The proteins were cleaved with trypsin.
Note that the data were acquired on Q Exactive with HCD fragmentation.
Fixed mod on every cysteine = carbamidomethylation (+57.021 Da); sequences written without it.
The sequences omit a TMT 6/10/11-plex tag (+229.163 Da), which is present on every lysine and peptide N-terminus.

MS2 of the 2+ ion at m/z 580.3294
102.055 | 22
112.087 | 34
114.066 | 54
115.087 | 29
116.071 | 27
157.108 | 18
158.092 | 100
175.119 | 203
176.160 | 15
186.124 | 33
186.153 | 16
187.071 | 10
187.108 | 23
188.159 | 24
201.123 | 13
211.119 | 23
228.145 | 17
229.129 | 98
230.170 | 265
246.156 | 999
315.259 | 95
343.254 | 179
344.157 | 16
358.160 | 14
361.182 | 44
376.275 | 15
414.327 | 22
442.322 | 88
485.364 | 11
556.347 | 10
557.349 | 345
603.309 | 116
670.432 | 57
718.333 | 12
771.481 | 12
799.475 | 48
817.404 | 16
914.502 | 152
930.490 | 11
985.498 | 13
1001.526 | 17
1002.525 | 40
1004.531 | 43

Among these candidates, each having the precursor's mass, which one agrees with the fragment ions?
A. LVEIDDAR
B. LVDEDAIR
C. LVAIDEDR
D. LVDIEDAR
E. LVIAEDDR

Best fit: D
Tally of matched b and y ions: 9 for A, 7 for B, 5 for C, 12 for D and 5 for E.

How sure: 0.99
Peak annotations: {"175.119": "y_1", "246.156": "y_2", "361.182": "y_3", "603.309": "y_5", "718.333": "y_6", "817.404": "y_7", "343.254": "b_1", "442.322": "b_2", "557.349": "b_3", "670.432": "b_4", "799.475": "b_5", "914.502": "b_6", "157.108": "y_1-H2O", "158.092": "y_1-NH3", "228.145": "y_2-H2O", "229.129": "y_2-NH3", "344.157": "y_3-NH3", "315.259": "a_1", "414.327": "a_2", "771.481": "a_5", "187.071": "internal DA", "358.160": "internal DIE", "102.055": "imm E", "112.087": "imm R-NH3", "230.170": "whole tag"}